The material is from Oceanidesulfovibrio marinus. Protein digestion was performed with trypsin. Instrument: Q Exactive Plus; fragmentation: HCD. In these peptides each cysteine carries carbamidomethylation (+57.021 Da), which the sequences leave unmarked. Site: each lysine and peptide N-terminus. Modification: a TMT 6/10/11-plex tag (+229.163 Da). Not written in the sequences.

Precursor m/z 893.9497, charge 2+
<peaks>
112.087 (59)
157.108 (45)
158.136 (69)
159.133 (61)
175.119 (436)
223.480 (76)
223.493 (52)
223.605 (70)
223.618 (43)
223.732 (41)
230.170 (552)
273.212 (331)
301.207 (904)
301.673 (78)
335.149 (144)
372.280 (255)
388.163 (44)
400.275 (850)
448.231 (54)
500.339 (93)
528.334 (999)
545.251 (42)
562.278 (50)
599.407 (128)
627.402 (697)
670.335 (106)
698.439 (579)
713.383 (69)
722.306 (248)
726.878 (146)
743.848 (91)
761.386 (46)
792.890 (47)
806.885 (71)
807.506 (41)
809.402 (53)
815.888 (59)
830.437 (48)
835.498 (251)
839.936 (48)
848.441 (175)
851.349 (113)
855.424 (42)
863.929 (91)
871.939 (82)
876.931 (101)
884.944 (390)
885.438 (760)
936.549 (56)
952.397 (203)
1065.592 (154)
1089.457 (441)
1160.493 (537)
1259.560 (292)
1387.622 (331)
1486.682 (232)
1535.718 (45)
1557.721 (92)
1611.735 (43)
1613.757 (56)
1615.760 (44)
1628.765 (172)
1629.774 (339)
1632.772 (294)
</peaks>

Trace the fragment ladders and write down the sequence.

The precursor is at m/z 893.9497, its charge is 2+, and its neutral mass is 1785.885 Da.

y ladder (C-terminus first), start = water + proton (19.018):
y1 175.119: +156.101 = R
y2 335.149: +160.030 = C(+57.02)
y3 448.231: +113.082 = L/I
y4 562.278: +114.047 = N
y5 722.306: +160.028 = C(+57.02)
y6 851.349: +129.043 = E
y7 952.397: +101.048 = T
y8 1089.457: +137.060 = H
y9 1160.493: +71.036 = A
y10 1259.560: +99.067 = V
y11 1387.622: +128.062 = Q
y12 1486.682: +99.060 = V
From the final y ion to the full peptide (MH+): 300.21 = A with the terminal +229.16

b series, N-terminal end first, starting from the mass of a proton (1.007):
b1 301.207: +300.200 = A with the terminal +229.16
b2 400.275: +99.068 = V
b3 528.334: +128.059 = Q
b4 627.402: +99.068 = V
b5 698.439: +71.037 = A
b6 835.498: +137.059 = H
b7 936.549: +101.051 = T
b8 1065.592: +129.043 = E

The matching peptide is AVQVAHTECNLCR; 1785.882 Da is its calculated mass. The masses do not tell L from I, so that choice is not read from the ladders.

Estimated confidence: secure
Marked peaks: 175.119 [y1 +R], 335.149 [y2 +C], 448.231 [y3 +L], 562.278 [y4 +N], 722.306 [y5 +C], 851.349 [y6 +E], 952.397 [y7 +T], 1089.457 [y8 +H], 1160.493 [y9 +A], 1259.560 [y10 +V], 1387.622 [y11 +Q], 1486.682 [y12 +V], 743.848 [y12^2+], 301.207 [b1 +A], 400.275 [b2 +V], 528.334 [b3 +Q], 627.402 [b4 +V], 698.439 [b5 +A], 835.498 [b6 +H], 936.549 [b7 +T], 1065.592 [b8 +E], 670.335 [b10^2+ +CN], 726.878 [b11^2+ +L], 806.885 [b12^2+ +C], 157.108 [y1-H2O], 545.251 [y4-NH3], 273.212 [a1], 372.280 [a2], 500.339 [a3], 599.407 [a4], 807.506 [a6], 884.944 [parent-H2O^2+], 885.438 [parent-NH3^2+], 388.163 [int CNL], 112.087 [imm R-NH3], 230.170 [whole tag]